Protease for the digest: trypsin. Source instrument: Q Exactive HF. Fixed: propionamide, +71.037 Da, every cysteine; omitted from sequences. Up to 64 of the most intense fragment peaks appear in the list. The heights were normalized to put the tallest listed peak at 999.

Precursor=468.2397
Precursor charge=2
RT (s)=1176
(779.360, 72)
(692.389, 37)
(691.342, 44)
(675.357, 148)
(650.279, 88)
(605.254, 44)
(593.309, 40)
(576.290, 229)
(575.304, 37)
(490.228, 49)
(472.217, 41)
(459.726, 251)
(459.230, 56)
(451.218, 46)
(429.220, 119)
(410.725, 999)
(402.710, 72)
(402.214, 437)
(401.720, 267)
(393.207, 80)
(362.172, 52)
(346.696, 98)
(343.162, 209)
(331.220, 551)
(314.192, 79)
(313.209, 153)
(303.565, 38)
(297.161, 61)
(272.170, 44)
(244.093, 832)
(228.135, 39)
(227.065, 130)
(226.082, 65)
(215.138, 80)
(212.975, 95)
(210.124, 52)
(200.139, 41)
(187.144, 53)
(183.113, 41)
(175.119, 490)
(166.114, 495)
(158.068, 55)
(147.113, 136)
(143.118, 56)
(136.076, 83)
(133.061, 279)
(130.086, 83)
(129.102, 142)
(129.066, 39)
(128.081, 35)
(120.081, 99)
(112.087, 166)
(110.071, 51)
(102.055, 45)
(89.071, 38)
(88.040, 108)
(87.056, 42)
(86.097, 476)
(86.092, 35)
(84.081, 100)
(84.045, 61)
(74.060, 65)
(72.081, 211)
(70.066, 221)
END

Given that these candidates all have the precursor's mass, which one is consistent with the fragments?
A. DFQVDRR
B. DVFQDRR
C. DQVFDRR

Option C, DQVFDRR. Matched fragment ions of the b and y series: 5 for A, 6 for B and 11 for C.

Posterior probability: 99%
Ions assigned: imm. V 72.081; imm. Q-NH3 84.045; a1 88.040; imm. R-NH3 112.087; imm. F 120.081; y1 175.119; internal QV-CO 200.139; b2-H2O 226.082; b2-NH3 227.065; internal QV 228.135; b2 244.093; y4 2+ 297.161; y2-H2O 313.209; y2-NH3 314.192; y2 331.220; b3 343.162; y5 2+ 346.696; internal VFD 362.172; y6-H2O 2+ 401.720; y6-NH3 2+ 402.214; y6 2+ 410.725; y3-NH3 429.220; prec-H2O 2+ 459.230; prec-NH3 2+ 459.726; b4-H2O 472.217; b4 490.228; y4-H2O 575.304; y4-NH3 576.290; y4 593.309; b5 605.254; y5-NH3 675.357; y5 692.389